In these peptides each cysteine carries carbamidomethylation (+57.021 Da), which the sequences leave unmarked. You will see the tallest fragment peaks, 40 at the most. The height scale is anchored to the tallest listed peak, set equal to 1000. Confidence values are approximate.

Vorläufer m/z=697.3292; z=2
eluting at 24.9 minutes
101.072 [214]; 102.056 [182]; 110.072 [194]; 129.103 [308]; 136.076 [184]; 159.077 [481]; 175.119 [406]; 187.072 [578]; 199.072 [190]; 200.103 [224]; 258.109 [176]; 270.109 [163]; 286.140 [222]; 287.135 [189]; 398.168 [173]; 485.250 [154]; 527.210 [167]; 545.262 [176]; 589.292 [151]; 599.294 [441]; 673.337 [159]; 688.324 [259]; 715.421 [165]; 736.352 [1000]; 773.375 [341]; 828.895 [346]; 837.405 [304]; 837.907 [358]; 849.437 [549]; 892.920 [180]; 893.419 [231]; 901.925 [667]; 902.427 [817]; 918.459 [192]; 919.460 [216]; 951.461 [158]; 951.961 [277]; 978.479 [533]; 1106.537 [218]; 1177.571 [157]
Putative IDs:
- ESAQEIHNFYR (prob. 99%)
Formula: C61H88N18O20; Calculated mass: 1392.6422 Da; Bonds covered: 8 of 10; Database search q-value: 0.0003; From protein: Spectrin alpha chain, non-erythrocytic 1-like (LOC116308157, A0A6P8J9G7); Location: 255-265; Cleavage: one end was not made by the enzyme
Marked peaks: immonium Q (101.072), a1 (102.056), immonium H (110.072), immonium Y (136.076), internal SA (159.077), y1 (175.119), b2-H2O (199.072), internal AQ (200.103), internal QE (258.109), b3-H2O (270.109), internal SAQ (287.135), b4-H2O (398.168), y3 (485.250), b5-H2O (527.210), y8-NH3++ (545.262), y9++ (589.292), y4 (599.294), p-H2O++ (688.324), y5 (736.352), y6 (849.437), y7 (978.479), y8 (1106.537), y9 (1177.571)

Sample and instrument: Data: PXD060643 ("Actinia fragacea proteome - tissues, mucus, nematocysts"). The sample comes from Actinia fragacea. Conditions of this sample: extract: SDT buffer protein extract, trypsin digest. The protein sample was treated with trypsin for digestion. The instrument was Q Exactive HF, and the fragmentation method was HCD.